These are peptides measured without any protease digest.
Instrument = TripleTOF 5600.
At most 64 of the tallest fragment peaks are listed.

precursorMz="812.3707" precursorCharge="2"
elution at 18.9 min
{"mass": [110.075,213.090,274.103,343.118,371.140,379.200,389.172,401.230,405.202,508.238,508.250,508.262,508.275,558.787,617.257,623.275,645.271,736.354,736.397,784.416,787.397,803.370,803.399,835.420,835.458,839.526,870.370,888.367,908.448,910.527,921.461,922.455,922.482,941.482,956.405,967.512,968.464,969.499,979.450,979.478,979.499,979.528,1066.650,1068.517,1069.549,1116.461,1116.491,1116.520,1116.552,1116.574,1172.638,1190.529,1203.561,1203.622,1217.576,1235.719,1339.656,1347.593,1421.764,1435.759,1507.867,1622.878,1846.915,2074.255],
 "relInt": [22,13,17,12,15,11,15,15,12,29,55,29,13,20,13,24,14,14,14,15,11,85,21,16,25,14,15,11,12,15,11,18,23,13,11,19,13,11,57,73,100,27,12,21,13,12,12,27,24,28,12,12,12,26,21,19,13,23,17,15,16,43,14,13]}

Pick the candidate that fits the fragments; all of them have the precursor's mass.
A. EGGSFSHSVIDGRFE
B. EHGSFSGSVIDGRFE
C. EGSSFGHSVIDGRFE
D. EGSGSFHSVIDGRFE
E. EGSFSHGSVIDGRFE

E, sequence EGSFSHGSVIDGRFE. Match counts for b and y ions: 7 for A, 9 for B, 9 for C, 8 for D and 12 for E.

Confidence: near certain, 99%
Fragment matches: 508.250: y(4), 623.275: y(5), 736.354: y(6), 835.420: y(7), 922.455: y(8), 979.478: y(9), 1116.552: y(10), 1203.561: y(11), 274.103: b(3), 645.271: b(6), 888.367: b(9), 1116.491: b(11), 870.370: b(9)-H2O, 803.370: precursor-H2O^2